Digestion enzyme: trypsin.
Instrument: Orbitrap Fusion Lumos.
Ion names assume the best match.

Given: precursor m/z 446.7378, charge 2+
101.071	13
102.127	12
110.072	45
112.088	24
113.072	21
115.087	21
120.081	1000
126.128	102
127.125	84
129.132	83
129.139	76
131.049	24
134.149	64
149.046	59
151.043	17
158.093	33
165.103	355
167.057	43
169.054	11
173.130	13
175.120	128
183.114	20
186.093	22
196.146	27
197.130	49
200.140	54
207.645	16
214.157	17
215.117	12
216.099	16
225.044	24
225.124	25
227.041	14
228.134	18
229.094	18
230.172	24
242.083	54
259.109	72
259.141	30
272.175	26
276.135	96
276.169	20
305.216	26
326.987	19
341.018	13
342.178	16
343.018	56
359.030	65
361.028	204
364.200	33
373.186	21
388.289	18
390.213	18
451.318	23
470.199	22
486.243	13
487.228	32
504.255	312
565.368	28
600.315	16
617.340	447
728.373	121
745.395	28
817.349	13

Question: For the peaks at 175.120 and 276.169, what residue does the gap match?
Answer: The match is threonine (T): gap 101.049, residue mass 101.048.

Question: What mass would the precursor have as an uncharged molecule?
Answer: Subtract 1.00728 from the m/z and multiply the result by 2: 891.461 Da.

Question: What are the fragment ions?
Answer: y1 = 175.120, y2 = 276.169, y3 = 390.213, y5 = 504.255, y6 = 617.340, y7 = 745.395, b2 = 276.135, y1-NH3 = 158.093, y2-NH3 = 259.141, y3-NH3 = 373.186, y4-H2O++ = 215.117, y5-NH3 = 487.228, y6-NH3 = 600.315, y7-NH3 = 728.373, y7-H2O++ = 364.200, b2-NH3 = 259.109, b5-NH3 = 486.243, internal NT = 216.099, internal LGG = 228.134, internal GGN = 229.094, internal LGGN = 342.178, immonium Q = 101.071, immonium R-NH3 = 112.088, immonium F = 120.081

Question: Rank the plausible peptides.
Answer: FQLGGNTR (98%)

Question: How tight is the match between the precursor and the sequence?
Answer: Theoretical m/z = 446.7354, thus error = +5.4 ppm.

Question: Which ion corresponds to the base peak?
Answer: The peak at m/z 120.081 is immonium F: the immonium ion of phenylalanine.

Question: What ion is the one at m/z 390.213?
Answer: Ion: y3. m/z: 390.213. Corresponds to the last 3 residues (NTR), charge 1+.

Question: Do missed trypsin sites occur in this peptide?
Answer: No site was missed.